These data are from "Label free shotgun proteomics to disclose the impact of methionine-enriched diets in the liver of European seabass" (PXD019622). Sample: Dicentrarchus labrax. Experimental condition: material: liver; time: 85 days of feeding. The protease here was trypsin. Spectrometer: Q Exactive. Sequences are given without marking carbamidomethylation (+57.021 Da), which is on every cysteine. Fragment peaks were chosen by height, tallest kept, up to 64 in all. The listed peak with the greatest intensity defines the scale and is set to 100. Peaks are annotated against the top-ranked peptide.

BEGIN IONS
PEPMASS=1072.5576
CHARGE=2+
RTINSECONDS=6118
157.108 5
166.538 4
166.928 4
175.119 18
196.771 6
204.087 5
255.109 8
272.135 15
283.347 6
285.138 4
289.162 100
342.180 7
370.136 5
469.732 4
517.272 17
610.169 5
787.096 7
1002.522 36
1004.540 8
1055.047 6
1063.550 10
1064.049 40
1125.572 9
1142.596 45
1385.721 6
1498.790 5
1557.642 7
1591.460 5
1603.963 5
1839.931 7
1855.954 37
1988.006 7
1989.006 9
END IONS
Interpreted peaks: y(1)-H2O = 157.108; y(1) = 175.119; y(2)-NH3 = 272.135; y(2) = 289.162; y(4) = 517.272; y(9) = 1002.522; parent-H2O(2+) = 1063.550; parent-NH3(2+) = 1064.049; b(10)-NH3 = 1125.572; b(10) = 1142.596; b(13) = 1385.721; b(14) = 1498.790; b(17) = 1855.954; y(18) = 1988.006; y(18) M+1 = 1989.006
Call: RPFTQNLGLDSVGIELDNR
How sure: fairly confident, 90%
Not ruled out: none
Chemical formula: C92H150N28O31; Bonds covered: 7 of 18; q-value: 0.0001; Protein match: Dihydrolipoyl dehydrogenase (dldh, A0A8P4GCD7); Organism: Dicentrarchus labrax; Order not shown by the fragments: P2-D10, S11-G13, L16-D17